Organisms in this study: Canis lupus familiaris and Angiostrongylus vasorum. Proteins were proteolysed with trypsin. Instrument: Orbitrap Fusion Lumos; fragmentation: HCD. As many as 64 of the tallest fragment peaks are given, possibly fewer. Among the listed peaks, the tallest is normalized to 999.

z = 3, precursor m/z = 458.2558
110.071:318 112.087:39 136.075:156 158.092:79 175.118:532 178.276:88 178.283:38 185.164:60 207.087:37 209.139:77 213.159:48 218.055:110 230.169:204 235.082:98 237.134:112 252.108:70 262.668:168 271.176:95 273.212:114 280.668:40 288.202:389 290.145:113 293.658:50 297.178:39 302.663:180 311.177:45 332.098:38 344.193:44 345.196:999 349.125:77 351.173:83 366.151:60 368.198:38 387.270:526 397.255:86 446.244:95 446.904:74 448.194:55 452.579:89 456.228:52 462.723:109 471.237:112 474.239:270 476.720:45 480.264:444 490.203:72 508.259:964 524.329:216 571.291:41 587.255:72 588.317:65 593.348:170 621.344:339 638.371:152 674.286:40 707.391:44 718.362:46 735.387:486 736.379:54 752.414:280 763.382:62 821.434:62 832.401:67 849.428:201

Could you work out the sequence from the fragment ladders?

With a charge of 3+, the precursor at m/z 458.2558 amounts to 1371.746 Da as a neutral molecule.

With water plus a proton (19.018) as the starting point, the y ladder from the C-terminus reads:
y1 175.118: +156.100 = R
y2 288.202: +113.084 = L/I
y3 387.270: +99.068 = V
y4 524.329: +137.059 = H
y5 638.371: +114.042 = N
y6 752.414: +114.043 = N
From the final y ion to the full peptide (MH+): 620.34 = a gap that this step does not resolve

b series read N-terminus first; origin at a proton (1.007):
b1 345.196: +344.189 = D with the terminal +229.16
b2 508.259: +163.063 = Y
b3 621.344: +113.085 = L/I
b4 735.387: +114.043 = N
b5 849.428: +114.041 = N

With a calculated mass of 1371.746 Da, [TMT6plex]-DYINNHVLR is the matched peptide. The ladders do not distinguish L from I.

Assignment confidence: near certain
Annotated peaks: 175.12 is y1, 288.20 is y2, 387.27 is y3, 524.33 is y4, 262.67 is y4 2+, 638.37 is y5, 752.41 is y6, 345.20 is b1, 508.26 is b2, 621.34 is b3, 735.39 is b4, 849.43 is b5, 158.09 is y1-NH3, 271.18 is y2-NH3, 311.18 is y5-NH3 2+, 368.20 is y6-NH3 2+, 718.36 is b4-NH3, 832.40 is b5-NH3, 480.26 is a2, 593.35 is a3, 707.39 is a4, 821.43 is a5, 452.58 is precursor-NH3 3+, 185.16 is internal VL-CO, 209.14 is internal HV-CO, 213.16 is internal VL, 237.13 is internal HV, 252.11 is internal NH, 366.15 is internal NNH, 110.07 is Imm-H, 112.09 is Imm-R-NH3, 136.08 is Imm-Y, 230.17 is intact tag